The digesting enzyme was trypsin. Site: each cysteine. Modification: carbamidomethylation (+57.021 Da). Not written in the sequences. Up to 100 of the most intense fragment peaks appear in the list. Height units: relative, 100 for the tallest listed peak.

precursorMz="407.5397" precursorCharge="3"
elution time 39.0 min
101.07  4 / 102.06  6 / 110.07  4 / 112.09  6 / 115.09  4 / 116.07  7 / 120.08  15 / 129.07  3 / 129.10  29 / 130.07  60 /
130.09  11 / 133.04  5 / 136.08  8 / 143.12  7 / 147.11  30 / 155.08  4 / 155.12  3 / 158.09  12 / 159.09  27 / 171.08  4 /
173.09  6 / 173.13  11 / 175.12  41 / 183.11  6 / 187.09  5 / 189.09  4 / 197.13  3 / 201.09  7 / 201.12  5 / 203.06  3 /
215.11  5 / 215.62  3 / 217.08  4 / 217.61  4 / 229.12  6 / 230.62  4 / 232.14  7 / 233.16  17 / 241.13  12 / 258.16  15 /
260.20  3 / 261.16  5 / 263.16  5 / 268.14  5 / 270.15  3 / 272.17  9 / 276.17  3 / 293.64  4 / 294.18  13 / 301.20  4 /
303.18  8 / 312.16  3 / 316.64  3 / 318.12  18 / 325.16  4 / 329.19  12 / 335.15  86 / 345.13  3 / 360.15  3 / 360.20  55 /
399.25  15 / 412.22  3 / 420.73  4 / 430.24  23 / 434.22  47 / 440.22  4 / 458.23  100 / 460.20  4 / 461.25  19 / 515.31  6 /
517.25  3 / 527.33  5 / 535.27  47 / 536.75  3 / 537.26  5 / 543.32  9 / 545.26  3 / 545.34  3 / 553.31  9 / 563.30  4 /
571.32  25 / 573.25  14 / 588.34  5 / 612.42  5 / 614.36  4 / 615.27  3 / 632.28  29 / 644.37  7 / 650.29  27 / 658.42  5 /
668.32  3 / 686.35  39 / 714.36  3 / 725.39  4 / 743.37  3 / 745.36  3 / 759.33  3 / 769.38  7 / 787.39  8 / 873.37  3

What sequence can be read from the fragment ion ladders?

With m/z 407.5397 and charge 3+, the precursor has a neutral mass of 1219.597 Da.

Reading from the C-terminal end, the y series starts at water plus a proton (19.018):
y1 175.12: +156.10 = R
y2 335.15: +160.03 = C(+57.02)
y3 434.22: +99.07 = V
y4 535.27: +101.05 = T
y5 650.29: +115.02 = D
Subtract the last y ion from the whole peptide (MH+): 570.31 = a stretch that the mass alone does not identify

b fragments, read from the N-terminus, starting with one proton (1.007):
b2 258.16: +257.15 = perhaps E + K, or R + T (order unknown)
b3 329.19: +71.03 = A
b4 458.23: +129.04 = E
b5 571.32: +113.09 = L/I
b6 686.35: +115.03 = D
b7 787.39: +101.04 = T
Whole peptide (MH+, less water) minus the last b ion: 415.20 = a stretch that the mass alone does not identify

The steps fix (257.15 Da)AELDTVCR, where a mass stands for residues that they leave open. Leu and Ile weigh the same, so both are written L.

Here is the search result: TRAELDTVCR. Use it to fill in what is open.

TR accounts for the 257.15 gap (calc. 257.149).
Total: 1219.598 Da calculated, 1219.597 Da from the precursor.

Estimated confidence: high, 99%
Matched peaks: 102.06 -> immonium E, 112.09 -> immonium R-17, 133.04 -> immonium C(cam), 158.09 -> y1-17, 173.09 -> internal AE-28, 173.13 -> internal TV-28, 175.12 -> y1, 183.11 -> internal TV-18, 189.09 -> internal DT-28, 201.09 -> internal AE, 201.12 -> internal TV, 217.08 -> internal DT, 217.61 -> y3^2+, 229.12 -> internal LD, 241.13 -> b2-17, 258.16 -> b2, 268.14 -> y4^2+, 301.20 -> a3, 312.16 -> b3-17, 316.64 -> y5-18^2+, 318.12 -> y2-17, 329.19 -> b3, 335.15 -> y2, 430.24 -> a4, 434.22 -> y3, 440.22 -> b4-18, 458.23 -> b4, 517.25 -> y4-18, 535.27 -> y4, 543.32 -> a5, 553.31 -> b5-18, 571.32 -> b5, 632.28 -> y5-18, 650.29 -> y5, 686.35 -> b6, 745.36 -> y6-18, 769.38 -> b7-18, 787.39 -> b7